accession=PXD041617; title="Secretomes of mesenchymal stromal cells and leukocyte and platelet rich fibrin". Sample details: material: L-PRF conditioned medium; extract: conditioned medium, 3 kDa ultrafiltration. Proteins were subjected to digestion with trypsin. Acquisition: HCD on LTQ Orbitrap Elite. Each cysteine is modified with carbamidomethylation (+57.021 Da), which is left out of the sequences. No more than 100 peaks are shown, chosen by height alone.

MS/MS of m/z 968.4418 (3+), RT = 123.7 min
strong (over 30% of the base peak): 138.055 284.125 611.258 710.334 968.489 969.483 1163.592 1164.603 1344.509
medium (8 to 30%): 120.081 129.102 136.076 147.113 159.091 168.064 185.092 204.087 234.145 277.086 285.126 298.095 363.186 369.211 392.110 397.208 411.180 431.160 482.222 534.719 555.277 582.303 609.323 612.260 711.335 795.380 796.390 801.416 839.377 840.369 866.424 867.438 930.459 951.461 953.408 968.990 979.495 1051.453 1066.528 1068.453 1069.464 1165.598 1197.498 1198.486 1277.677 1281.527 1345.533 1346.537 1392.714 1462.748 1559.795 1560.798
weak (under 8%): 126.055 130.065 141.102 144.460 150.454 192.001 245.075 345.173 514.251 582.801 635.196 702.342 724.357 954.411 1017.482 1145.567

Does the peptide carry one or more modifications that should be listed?
Yes. Present: oxidation on M11.

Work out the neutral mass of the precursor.
The m/z less the proton mass (1.00728), all multiplied by 3, is 2902.304 Da.

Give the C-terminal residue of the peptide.
K, lysine.

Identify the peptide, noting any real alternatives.
HCIAEVENDEM[Oxidation]PADLPSLAADFVESK
Posterior probability: 99%

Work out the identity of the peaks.
imm. F 120.081; y_1-H2O 129.102; y_1 147.113; int. PS 185.092; y_2 234.145; int. DE 245.075; int. EM[Oxidation] 277.086; int. PAD 284.125; int. PAD M+1 285.126; b_2 298.095; y_3-H2O 345.173; y_3 363.186; int. PSLA 369.211; int. DEM[Oxidation] 392.110; int. PADL 397.208; b_3 411.180; int. M[Oxidation]PAD 431.160; b_4 482.222; b_9²⁺ 534.719; int. PSLAAD 555.277; y_11²⁺ 582.303; y_11²⁺ M+1 582.801; y_5 609.323; b_5 611.258; b_5 M+1 612.260; b_6 710.334; b_6 M+1 711.335; y_6 724.357; y_7 795.380; y_7 M+1 796.390; b_7 839.377; y_8 866.424; b_8 953.408; b_8 M+1 954.411; y_9 979.495; y_10 1066.528; b_9 1068.453; b_9 M+1 1069.464; y_11-H2O 1145.567; y_11 1163.592; y_11 M+1 1164.603; y_11 M+2 1165.598; b_10 1197.498; b_11 1344.509; y_14 1462.748; y_15 1559.795; y_15 M+1 1560.798